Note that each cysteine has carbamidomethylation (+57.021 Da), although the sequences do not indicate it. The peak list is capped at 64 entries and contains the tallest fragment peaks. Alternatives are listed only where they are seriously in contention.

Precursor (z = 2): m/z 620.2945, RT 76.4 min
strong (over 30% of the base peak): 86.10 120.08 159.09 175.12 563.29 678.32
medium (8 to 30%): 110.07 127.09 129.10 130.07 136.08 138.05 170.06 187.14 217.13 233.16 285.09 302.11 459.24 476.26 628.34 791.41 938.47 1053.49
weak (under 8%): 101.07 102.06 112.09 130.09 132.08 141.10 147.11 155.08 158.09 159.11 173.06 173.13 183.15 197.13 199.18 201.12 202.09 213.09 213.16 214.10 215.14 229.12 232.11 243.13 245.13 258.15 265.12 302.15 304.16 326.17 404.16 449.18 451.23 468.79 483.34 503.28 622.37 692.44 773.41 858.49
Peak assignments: 175.12 y(1) +R, 476.26 y(4) +PGF, 563.29 y(5) +S, 678.32 y(6) +D, 791.41 y(7) +I, 938.47 y(8) +F, 1053.49 y(9) +D, 302.11 b(2) +WD, 449.18 b(3) +F, 158.09 y(1)-NH3, 459.24 y(4)-NH3, 127.09 internal-PG-CO, 155.08 internal-PG, 201.12 internal-ID-CO, 229.12 internal-ID, 302.15 internal-PGF, 86.10 imm. L/I, 112.09 imm. R-NH3, 120.08 imm. F, 159.09 imm. W
Proposed sequence: WDFIDSPGFR
Reliability: secure
Could also be: none
Modified residues: none | Calculated mass: 1238.5720 Da | Precursor mass error: +2.0 ppm | Explained intensity: 59% | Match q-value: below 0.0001 | Taxon: Dreissena polymorpha | Neutral mass: 1238.574 Da | Order not fixed by the main ion series: P7-F9

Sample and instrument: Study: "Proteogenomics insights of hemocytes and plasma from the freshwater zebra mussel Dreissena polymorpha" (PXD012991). Sample from Dreissena polymorpha. For digestion, trypsin was used. The mass spectrometer used for acquisition was Q Exactive.